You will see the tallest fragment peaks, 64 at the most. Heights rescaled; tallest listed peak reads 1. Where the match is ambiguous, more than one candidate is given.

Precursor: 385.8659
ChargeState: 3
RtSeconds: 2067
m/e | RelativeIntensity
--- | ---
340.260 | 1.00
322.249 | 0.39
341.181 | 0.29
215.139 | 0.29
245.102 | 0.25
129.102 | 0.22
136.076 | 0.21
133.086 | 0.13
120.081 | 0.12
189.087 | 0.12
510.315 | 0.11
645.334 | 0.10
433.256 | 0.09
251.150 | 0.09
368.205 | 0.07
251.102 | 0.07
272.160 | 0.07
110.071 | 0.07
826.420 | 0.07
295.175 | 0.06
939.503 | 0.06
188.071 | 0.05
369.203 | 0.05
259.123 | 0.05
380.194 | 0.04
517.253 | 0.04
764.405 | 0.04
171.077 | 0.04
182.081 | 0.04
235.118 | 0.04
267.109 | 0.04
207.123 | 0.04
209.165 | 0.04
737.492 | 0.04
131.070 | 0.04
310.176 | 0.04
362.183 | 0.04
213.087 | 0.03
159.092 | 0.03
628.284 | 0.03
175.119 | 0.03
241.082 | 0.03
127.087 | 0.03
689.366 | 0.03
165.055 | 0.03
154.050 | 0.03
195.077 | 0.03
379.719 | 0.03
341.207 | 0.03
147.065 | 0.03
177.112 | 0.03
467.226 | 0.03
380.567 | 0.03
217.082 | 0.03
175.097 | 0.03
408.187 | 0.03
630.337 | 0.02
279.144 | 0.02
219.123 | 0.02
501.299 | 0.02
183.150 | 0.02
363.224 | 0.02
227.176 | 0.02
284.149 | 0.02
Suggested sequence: SELHEHLKY
How sure: 90%
Close rivals: -
Mods: none | Molecular formula: C52H78N14O16 | Monoisotopic mass: 1154.5720 Da | Mass error: +3.3 ppm | Share of listed intensity explained: 14% | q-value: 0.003 | Protein: Rho GTPase-activating protein 8 (ARHGAP8, P85298) | Position in protein: 174-182 | Species: Homo sapiens | Residues the ladder does not order: S1-E2, E5-L7
Ions assigned: y1 182.081, y2 310.176, y5 689.366, y6 826.420, y7 939.503, b2 217.082, b4 467.226, a2 189.087, prec-NH3^3 380.194, Imm-H 110.071, Imm-Y 136.076

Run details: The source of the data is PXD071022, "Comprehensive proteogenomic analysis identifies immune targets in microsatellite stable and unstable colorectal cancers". Sample: Homo sapiens. Enzyme: none (no digestion step). The peptides were measured on Orbitrap Ascend.